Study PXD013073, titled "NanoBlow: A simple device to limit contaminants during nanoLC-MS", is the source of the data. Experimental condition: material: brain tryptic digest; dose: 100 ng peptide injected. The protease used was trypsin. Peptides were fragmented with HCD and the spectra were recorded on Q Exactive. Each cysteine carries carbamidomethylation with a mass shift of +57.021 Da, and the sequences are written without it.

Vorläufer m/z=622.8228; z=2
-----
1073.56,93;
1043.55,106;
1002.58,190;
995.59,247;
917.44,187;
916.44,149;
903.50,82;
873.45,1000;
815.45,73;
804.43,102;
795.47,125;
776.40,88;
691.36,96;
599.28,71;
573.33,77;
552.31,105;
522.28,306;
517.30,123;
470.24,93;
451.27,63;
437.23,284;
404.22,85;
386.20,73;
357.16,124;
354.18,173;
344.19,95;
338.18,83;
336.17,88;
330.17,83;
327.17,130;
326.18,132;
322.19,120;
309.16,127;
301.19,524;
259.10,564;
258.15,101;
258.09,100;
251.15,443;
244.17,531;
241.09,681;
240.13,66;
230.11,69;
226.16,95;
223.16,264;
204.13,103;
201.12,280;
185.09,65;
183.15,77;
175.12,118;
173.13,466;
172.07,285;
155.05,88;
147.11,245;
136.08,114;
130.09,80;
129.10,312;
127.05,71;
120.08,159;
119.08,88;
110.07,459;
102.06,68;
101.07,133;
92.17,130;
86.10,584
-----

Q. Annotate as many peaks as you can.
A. 147.11 [y1] | 404.22 [y3] | 517.30 [y4] | 776.40 [y6] | 873.45 [y7] | 437.23 [y7 2+] | 1073.56 [y9] | 172.07 [b2] | 259.10 [b3] | 129.10 [y1-H2O] | 130.09 [y1-NH3] | 258.15 [y2-NH3] | 386.20 [y3-H2O] | 155.05 [b2-NH3] | 241.09 [b3-H2O] | 354.18 [b4-H2O] | 470.24 [internal-LPCV] | 599.28 [internal-PCVLE] | 86.10 [imm. L/I] | 101.07 [imm. Q] | 102.06 [imm. E]

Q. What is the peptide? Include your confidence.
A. {"GNSLPCVLEQK": "99%"}
Probable co-eluting peptide: HLSLPAGQVVPK/2 at m/z 623.37, with 244.17 [y2] | 251.15 [b2] | 338.18 [b3] | 451.27 [b4] | 795.47 [y8] | 804.43 [b8] | 903.50 [b9] | 995.59 [y10] | 1002.58 [b10]